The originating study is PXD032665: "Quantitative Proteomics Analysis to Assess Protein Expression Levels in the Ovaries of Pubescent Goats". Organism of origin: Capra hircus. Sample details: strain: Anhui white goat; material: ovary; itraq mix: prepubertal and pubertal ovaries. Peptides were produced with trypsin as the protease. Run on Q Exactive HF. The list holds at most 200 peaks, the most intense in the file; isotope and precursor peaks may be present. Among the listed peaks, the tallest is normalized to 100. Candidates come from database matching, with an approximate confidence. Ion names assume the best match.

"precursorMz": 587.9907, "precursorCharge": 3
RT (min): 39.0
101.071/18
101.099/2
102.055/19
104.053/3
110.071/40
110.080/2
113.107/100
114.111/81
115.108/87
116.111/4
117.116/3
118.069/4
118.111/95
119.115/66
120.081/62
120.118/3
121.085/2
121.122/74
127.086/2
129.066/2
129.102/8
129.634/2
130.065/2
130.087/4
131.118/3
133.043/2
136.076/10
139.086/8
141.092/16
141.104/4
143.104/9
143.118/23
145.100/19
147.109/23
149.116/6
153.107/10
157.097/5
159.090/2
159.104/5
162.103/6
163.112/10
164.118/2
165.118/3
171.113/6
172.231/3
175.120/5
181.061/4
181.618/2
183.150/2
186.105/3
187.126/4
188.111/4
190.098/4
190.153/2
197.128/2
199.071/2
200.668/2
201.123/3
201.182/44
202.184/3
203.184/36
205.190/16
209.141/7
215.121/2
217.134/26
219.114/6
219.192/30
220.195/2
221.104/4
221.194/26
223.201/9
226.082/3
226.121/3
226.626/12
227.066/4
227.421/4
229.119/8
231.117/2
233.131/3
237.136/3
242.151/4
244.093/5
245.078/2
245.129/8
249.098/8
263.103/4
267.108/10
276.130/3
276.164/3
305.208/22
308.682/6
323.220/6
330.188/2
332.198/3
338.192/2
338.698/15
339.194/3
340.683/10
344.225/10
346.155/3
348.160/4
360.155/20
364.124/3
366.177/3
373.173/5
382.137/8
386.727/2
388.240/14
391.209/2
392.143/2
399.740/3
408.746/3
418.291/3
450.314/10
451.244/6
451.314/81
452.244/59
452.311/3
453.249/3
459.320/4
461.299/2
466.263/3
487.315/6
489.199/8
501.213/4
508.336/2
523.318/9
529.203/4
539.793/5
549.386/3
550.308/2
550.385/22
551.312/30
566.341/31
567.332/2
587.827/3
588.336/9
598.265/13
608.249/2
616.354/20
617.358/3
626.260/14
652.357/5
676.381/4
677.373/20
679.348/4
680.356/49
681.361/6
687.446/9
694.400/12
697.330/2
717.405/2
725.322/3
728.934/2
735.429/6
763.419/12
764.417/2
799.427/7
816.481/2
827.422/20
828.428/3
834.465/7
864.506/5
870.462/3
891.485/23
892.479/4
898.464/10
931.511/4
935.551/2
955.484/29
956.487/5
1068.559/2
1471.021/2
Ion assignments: 101.071: Q immonium, 102.055: E immonium, 104.053: M immonium, 113.107: reporter, 114.111: reporter, 115.108: reporter, 116.111: reporter, 117.116: reporter, 118.111: reporter, 119.115: reporter, 120.118: reporter, 121.122: reporter, 242.151: internal AGL, 276.130: internal FAG, 305.208: intact tag, 338.698: y3-H2O^2, 339.194: y3-NH3^2, 451.314: y1, 452.244: b1, 453.249: b1 isotope, 487.315: b2-CH4SO, 523.318: a2, 551.312: b2, 566.341: y2, 616.354: b3-CH4SO, 617.358: b3-CH4SO isotope, 652.357: a3, 676.381: y3-H2O, 677.373: y3-NH3, 680.356: b3, 681.361: b3 isotope, 694.400: y3, 763.419: b4-CH4SO, 764.417: b4-CH4SO isotope, 799.427: a4, 827.422: b4, 828.428: b4 isotope, 834.465: b5-CH4SO, 864.506: y5, 870.462: a5, 891.485: b6-CH4SO, 898.464: b5, 935.551: y6, 955.484: b6, 956.487: b6 isotope, 1068.559: b7
Best candidate: [+304.2054]-M[+15.9949]VEFAGLQDK[+304.2054] 99%
Mods: an iTRAQ 8-plex tag on the N-terminus, oxidation on M1 and an iTRAQ 8-plex tag on K10 | Molecular formula: C64[13C]14H128N18[15N]2O23S | Theoretical neutral mass: 1760.9592 Da | Explained intensity: 54% | Backbone bonds with an ion: 9 of 9 | Precursor neutral mass: 1760.950 Da | Order not fixed by the main ion series: none